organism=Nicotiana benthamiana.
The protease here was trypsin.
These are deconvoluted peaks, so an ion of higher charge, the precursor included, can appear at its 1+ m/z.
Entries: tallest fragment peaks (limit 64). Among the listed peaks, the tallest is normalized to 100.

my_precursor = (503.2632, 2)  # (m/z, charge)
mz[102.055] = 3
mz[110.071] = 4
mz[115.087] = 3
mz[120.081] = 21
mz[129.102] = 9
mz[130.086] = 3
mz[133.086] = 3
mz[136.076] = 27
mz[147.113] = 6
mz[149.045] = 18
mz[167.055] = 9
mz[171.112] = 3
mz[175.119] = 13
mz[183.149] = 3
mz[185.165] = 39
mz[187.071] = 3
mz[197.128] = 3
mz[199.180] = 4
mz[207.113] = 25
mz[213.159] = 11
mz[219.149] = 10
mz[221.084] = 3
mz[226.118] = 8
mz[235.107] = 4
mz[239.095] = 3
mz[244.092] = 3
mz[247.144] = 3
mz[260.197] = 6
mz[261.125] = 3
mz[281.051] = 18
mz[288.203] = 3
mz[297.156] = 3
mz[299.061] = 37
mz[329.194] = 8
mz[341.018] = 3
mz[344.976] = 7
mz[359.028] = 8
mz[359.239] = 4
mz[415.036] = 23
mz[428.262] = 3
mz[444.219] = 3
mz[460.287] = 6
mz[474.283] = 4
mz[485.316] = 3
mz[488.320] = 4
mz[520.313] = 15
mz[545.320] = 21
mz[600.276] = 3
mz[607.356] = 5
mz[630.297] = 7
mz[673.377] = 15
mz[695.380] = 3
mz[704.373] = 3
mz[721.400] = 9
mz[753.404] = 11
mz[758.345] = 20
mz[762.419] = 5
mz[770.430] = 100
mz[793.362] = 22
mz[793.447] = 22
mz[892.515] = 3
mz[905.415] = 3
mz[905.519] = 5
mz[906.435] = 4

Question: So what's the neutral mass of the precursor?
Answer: 1004.512 Da. Working: subtract the proton mass 1.00728 from the m/z, then multiply by 2.

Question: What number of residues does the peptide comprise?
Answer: Its length is 8 residues.

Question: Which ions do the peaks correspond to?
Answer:
- 175.119: y1
- 329.194: y3
- 444.219: y4
- 630.297: y5
- 793.362: y6
- 213.159: b2
- 185.165: a2
- 136.076: Y immonium

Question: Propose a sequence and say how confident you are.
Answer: {"VIYWDGPR": "99%"}

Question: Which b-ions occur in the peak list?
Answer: b2.

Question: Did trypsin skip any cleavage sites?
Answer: There are none.

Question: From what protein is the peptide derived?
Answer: protein-serine/threonine phosphatase (LOC104247667, A0A1U7YFW8, Nicotiana sylvestris), residues 287 to 294; number of other genes with the same peptide: 5.